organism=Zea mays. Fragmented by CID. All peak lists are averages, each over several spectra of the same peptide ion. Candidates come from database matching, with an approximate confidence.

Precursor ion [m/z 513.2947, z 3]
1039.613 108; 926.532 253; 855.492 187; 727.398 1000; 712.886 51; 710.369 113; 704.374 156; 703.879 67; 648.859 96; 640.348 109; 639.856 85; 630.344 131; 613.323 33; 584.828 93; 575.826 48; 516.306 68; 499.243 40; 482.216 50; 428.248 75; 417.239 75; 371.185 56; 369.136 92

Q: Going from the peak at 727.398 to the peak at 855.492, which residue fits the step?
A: The step is 128.094; lysine (K) has residue mass 128.095 and matches it.

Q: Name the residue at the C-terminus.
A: R = arginine.

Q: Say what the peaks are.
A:
371.185 → internal QEL
417.239 → y3
428.248 → y7 2+
482.216 → b4-NH3
499.243 → b4
516.306 → y4
575.826 → y10-H2O 2+
584.828 → y10 2+
613.323 → y5-NH3
630.344 → y5
639.856 → y11-H2O 2+
640.348 → y11-NH3 2+
648.859 → y11 2+
703.879 → y12-H2O 2+
704.374 → y12-NH3 2+
710.369 → y6-NH3
712.886 → y12 2+
727.398 → y6
855.492 → y7
926.532 → y8
1039.613 → y9

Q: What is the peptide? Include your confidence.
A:
1. IQQELAKPNVLER (almost certain)

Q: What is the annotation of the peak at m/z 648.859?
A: At m/z 648.859: y11 2+, corresponding to the last 11 residues (QELAKPNVLER), charge 2+.

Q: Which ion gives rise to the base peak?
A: Ion y6 is the peak at m/z 727.398: the last 6 residues (PNVLER), charge 1+.

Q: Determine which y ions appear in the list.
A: y3, y4, y5, y6, y7, y8, y9, y10, y11 and y12.

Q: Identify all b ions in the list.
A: b4.